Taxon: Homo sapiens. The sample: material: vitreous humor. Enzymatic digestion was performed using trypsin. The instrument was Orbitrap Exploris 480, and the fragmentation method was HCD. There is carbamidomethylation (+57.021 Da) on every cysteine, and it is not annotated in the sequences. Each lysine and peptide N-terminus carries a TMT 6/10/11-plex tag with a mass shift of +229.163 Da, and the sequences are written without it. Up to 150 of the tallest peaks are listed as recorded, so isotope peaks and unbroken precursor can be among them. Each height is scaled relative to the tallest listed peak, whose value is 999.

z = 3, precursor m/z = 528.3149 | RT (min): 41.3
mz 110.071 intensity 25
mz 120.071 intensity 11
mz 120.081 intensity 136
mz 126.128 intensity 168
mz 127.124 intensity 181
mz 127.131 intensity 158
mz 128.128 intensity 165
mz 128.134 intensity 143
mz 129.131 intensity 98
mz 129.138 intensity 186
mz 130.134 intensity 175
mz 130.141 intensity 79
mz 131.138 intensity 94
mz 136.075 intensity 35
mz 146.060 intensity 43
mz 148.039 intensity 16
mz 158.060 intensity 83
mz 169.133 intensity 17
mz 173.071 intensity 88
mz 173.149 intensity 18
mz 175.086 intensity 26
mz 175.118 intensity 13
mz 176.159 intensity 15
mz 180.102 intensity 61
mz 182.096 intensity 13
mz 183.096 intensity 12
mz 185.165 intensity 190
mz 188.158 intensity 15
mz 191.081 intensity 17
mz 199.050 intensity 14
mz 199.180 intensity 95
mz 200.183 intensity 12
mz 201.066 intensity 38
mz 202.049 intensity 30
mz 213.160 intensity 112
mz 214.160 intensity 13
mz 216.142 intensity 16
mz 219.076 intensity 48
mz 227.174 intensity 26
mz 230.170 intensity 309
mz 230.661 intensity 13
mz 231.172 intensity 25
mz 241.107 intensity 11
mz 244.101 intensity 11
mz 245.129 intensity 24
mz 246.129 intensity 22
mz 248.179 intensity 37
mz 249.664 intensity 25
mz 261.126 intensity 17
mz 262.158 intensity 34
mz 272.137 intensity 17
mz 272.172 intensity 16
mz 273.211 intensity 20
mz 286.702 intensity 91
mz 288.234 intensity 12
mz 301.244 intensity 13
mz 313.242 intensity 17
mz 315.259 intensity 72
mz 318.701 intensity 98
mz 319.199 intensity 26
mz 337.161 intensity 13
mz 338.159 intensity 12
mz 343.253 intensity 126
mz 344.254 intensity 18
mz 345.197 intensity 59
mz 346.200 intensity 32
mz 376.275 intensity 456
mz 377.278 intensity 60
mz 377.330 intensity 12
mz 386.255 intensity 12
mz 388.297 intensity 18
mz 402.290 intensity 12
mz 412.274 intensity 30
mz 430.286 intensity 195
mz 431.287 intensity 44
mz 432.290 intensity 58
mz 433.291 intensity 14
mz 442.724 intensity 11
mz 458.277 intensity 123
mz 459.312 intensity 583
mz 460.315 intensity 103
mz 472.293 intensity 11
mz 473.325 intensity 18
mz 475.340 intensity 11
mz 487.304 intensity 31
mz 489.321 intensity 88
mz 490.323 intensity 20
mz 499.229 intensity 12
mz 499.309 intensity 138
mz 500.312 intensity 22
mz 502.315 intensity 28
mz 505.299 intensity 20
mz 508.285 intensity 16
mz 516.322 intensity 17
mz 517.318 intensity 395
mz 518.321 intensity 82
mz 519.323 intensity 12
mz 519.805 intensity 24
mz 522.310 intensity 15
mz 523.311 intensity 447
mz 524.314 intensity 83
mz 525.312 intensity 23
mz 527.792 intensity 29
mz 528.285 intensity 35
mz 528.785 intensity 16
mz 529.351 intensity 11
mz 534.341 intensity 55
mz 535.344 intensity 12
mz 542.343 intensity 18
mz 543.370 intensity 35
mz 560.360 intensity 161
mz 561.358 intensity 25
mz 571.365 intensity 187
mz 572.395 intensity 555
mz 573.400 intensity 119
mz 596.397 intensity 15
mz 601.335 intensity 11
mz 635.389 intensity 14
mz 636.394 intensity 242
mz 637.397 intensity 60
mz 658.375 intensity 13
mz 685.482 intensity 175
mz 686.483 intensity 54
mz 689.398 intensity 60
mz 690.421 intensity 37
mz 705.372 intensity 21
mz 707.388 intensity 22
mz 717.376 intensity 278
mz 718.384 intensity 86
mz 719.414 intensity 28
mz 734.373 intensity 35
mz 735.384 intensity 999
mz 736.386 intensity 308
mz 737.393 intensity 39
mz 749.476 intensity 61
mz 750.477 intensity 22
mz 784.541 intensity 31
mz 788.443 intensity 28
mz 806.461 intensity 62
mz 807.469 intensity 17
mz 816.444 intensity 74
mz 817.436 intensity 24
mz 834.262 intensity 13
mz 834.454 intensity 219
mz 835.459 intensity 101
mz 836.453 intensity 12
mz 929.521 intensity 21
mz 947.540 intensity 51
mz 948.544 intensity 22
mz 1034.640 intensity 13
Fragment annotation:
- 376.275: y1 +K
- 523.311: y2 +M[+15.9949]
- 262.158: y2^2
- 636.394: y3 +L
- 318.701: y3^2
- 749.476: y4 +L
- 343.253: b1 +L
- 430.286: b2 +S
- 517.318: b3 +S
- 735.384: b4 +W[+31.9898]
- 834.454: b5 +V
- 947.540: b6 +L
- 459.312: y2-CH4SO
- 505.299: y2-H2O
- 572.395: y3-CH4SO
- 286.702: y3-CH4SO^2
- 685.482: y4-CH4SO
- 412.274: b2-H2O
- 499.309: b3-H2O
- 717.376: b4-H2O
- 816.444: b5-H2O
- 929.521: b6-H2O
- 315.259: a1
- 402.290: a2
- 489.321: a3
- 707.388: a4
- 806.461: a5
- 522.310: prec-H2O^3
- 185.165: int VL-CO
- 199.180: int LL-CO
- 213.160: int VL
- 227.174: int LL
- 261.126: int LM[+15.9949]
- 230.170: cleaved tag
- 126.128: tag reporter
- 127.124: tag reporter
- 127.131: tag reporter
- 128.128: tag reporter
- 128.134: tag reporter
- 129.131: tag reporter
- 129.138: tag reporter
- 130.134: tag reporter
- 130.141: tag reporter
- 131.138: tag reporter
- 200.183: int LL-CO M+1
- 231.172: cleaved tag M+1
- 344.254: b1 M+1
- 377.278: y1 M+1
- 431.287: b2 M+1
- 460.315: y2-CH4SO M+1
- 490.323: a3 M+1
- 500.312: b3-H2O M+1
- 518.321: b3 M+1
- 519.323: b3 M+2
- 524.314: y2 M+1
- 525.312: y2 M+2
- 573.400: y3-CH4SO M+1
- 637.397: y3 M+1
- 686.483: y4-CH4SO M+1
- 718.384: b4-H2O M+1
- 736.386: b4 M+1
- 737.393: b4 M+2
- 750.477: y4 M+1
- 807.469: a5 M+1
- 835.459: b5 M+1
- 948.544: b6 M+1
Rank 1: LSSW[+31.9898]VLLM[+15.9949]K, probability 90%
Elemental formula: C67[13C]8H125N13[15N]2O19S | Precursor error: +1.4 ppm | Intensity explained: 78% | Backbone bonds with an ion: 8 of 8 | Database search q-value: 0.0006 | Taxon: Homo sapiens | Precursor neutral mass: 1581.923 Da | Residues the ladder does not order: none